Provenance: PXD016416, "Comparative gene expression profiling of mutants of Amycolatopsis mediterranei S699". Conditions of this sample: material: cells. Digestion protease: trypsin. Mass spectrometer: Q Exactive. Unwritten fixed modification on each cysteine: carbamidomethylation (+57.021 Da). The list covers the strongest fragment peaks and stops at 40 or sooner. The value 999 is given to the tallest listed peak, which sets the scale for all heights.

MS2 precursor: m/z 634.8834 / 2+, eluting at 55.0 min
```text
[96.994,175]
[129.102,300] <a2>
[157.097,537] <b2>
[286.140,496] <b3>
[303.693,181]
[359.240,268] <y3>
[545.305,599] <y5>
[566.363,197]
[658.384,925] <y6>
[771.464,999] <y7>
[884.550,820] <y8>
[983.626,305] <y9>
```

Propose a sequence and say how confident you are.
1. GVEVLLLADALR, very high, 99%

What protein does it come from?
Arginine deiminase (arcA, A0A9R0NQB8), residues 57 to 68.